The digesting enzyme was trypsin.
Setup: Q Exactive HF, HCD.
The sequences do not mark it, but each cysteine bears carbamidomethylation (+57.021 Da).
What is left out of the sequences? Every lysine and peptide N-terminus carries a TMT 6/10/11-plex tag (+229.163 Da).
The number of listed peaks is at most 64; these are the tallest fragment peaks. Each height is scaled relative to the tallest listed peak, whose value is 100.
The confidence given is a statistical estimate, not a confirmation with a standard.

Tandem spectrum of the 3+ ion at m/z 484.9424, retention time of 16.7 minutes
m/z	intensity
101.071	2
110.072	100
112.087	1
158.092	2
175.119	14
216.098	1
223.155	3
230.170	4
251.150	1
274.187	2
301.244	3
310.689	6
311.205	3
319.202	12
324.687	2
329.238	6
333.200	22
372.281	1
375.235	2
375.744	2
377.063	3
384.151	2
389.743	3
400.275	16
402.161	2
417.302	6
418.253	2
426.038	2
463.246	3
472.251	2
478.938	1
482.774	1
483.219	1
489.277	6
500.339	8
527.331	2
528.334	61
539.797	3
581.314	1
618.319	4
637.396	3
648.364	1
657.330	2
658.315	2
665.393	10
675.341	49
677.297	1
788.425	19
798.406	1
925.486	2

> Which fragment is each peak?
m/z 101.071: Imm-Q
m/z 110.072: Imm-H
m/z 112.087: Imm-R-NH3
m/z 158.092: y1-NH3
m/z 175.119: y1
m/z 216.098: int NT
m/z 223.155: int HL-CO
m/z 230.170: cleaved tag
m/z 251.150: int HL
m/z 274.187: y2
m/z 301.244: a1
m/z 324.687: b4-NH3++
m/z 329.238: b1
m/z 333.200: b4++
m/z 372.281: a2
m/z 375.235: y3
m/z 389.743: b5++
m/z 400.275: b2
m/z 402.161: int GENT
m/z 418.253: b6++
m/z 463.246: y8++
m/z 472.251: y4-NH3
m/z 478.938: precursor-H2O+++
m/z 482.774: b7++
m/z 489.277: y4
m/z 500.339: a3
m/z 528.334: b3
m/z 539.797: b8++
m/z 581.314: b9-H2O++
m/z 618.319: y5
m/z 637.396: a4
m/z 648.364: b4-NH3
m/z 657.330: y6-H2O
m/z 658.315: y6-NH3
m/z 665.393: b4
m/z 675.341: y6
m/z 788.425: y7
m/z 925.486: y8

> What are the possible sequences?
1. VAQHLGENTVR, 99%

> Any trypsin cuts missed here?
Count: 0.

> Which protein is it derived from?
ATP synthase subunit beta (ATPase, A0AAF0Z413), residues 96 to 106.

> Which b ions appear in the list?
b1, b2, b3, b4, b5, b6, b7 and b8.

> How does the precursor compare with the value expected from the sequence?
Calculated m/z: 484.9422; error: +0.4 ppm.